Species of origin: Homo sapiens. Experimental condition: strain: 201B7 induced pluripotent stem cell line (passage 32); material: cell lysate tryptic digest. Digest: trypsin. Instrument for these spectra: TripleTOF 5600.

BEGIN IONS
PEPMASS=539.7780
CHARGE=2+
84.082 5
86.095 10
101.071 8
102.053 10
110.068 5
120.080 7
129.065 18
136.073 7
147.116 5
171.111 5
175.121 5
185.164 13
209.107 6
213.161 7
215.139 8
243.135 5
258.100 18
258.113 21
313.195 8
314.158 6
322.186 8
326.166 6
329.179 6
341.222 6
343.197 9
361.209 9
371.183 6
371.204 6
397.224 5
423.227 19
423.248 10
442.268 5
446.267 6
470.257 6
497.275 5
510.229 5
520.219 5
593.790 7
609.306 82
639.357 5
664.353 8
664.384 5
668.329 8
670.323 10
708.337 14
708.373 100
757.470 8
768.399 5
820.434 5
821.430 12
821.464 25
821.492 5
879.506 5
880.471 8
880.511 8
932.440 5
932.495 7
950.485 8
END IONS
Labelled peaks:
m/z 175.121: y1
m/z 322.186: y2
m/z 423.227: y3
m/z 609.306: y5
m/z 708.373: y6
m/z 821.464: y7
m/z 950.485: y8
m/z 129.065: b2
m/z 258.113: b3
m/z 470.257: b5
m/z 932.495: y8-H2O
m/z 101.071: a2
m/z 442.268: a5
m/z 185.164: internal-IV-CO
m/z 213.161: internal-IV
m/z 215.139: internal-EI-CO
m/z 243.135: internal-EI
m/z 86.095: Imm-L/I
m/z 120.080: Imm-F
What it could be:
* GAEIVADTFR (confidence 0.99)
Mods: none | Calculated monoisotopic mass: 1077.5455 Da | Precursor mass error: -3.7 ppm | Intensity explained: 57% | Protein match: Putative hydrolase DDAH2 (DDAH2, O95865) | Position in protein: 148-157 | Species: Homo sapiens | Stretches of unproven order: G1-A2, A6-D7